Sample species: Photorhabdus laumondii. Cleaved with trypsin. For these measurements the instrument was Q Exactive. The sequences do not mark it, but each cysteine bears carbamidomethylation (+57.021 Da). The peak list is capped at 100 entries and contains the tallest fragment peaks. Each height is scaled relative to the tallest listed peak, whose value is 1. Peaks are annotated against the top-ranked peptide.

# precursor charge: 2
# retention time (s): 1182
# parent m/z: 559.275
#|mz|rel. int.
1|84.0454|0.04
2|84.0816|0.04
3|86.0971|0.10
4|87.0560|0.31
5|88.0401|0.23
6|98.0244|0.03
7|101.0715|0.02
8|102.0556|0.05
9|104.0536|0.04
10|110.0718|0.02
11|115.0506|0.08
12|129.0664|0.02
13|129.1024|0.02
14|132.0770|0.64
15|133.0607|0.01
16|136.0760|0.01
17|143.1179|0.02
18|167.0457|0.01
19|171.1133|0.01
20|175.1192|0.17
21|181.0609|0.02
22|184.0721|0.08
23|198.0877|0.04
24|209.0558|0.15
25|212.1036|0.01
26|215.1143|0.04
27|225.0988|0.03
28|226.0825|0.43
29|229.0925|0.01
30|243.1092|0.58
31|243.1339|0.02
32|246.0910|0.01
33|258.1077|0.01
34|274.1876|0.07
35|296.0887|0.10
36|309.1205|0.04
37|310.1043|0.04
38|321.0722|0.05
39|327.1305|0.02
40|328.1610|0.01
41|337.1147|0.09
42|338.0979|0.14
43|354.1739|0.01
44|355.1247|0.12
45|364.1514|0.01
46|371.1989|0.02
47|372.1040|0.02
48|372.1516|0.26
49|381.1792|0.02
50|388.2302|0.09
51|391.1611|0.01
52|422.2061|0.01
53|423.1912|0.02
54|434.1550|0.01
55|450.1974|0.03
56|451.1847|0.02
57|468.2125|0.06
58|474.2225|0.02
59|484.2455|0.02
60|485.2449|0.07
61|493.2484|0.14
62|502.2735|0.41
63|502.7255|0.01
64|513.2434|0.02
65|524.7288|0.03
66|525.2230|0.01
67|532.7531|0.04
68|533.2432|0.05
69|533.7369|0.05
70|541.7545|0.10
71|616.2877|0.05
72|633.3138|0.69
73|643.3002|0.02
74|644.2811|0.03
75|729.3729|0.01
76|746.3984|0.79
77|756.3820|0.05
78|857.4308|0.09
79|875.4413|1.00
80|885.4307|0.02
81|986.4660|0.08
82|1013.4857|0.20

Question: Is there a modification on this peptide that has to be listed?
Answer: None.

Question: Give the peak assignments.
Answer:
ion	m/z
y1	175.1192
y2	274.1876
y3	388.2302
y4	502.2735
y5	633.3138
y6	746.3984
y7	875.4413
b2	243.1092
b3	372.1516
y6-NH3	729.3729
y7-H2O	857.4308
y8-NH3	986.4660
y8-H2O++	493.2484
b2-H2O	225.0988
b2-NH3	226.0825
b3-NH3	355.1247
b4-NH3	468.2125
a1	87.0560
a2	215.1143
NN internal	229.0925
EL internal	243.1339
MN internal	246.0910
QE internal	258.1077
NNV internal	328.1610
QEL internal	371.1989
immonium E-H2O	84.0454
immonium L/I	86.0971
immonium Q	101.0715
immonium E	102.0556
immonium M	104.0536

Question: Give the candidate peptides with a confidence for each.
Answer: NQELMNNVR [high, 99%]

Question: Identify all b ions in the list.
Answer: b2 and b3.

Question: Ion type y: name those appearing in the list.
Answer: y1, y2, y3, y4, y5, y6 and y7.

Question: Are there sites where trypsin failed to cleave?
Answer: There are none.